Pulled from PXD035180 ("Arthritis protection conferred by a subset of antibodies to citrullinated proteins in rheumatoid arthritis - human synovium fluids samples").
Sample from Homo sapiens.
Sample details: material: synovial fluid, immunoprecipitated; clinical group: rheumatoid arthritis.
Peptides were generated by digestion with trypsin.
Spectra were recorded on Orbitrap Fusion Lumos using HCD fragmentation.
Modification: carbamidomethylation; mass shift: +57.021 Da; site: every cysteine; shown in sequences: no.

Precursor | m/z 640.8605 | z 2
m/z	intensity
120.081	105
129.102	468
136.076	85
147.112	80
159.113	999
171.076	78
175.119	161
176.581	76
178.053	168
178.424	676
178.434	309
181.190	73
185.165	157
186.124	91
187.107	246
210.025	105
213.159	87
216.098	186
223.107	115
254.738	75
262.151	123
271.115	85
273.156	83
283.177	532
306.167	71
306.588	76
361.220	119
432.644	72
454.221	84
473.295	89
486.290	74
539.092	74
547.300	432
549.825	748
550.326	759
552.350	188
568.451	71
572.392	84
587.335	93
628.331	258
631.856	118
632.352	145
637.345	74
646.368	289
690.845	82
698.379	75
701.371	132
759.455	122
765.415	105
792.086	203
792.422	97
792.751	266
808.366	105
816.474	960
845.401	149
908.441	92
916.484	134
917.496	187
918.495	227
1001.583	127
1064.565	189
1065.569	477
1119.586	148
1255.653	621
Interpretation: (pyro)-QAPGKGLVWVSR (confidence 99%)
Modifications: cyclisation to pyroglutamate on the N-terminus
Molecular formula: C59H93N17O15
Precursor mass error: +2.1 ppm
Matched intensity: 36%
Backbone bonds with an ion: 9 of 11
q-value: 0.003
Protein's organism: Homo sapiens
Neutral mass: 1279.706 Da
Peak labels: y1 = 175.12 | y2 = 262.15 | internal PGK = 283.18 | y3 = 361.22 | y4 = 547.30 | y10(2+) = 549.83 | y10(2+) iso1 = 550.33 | internal PGKGLV = 552.35 | p-18(2+) = 631.86 | p-17(2+) = 632.35 | y5 = 646.37 | y6 = 759.46 | y7 = 816.47 | y9 = 1001.58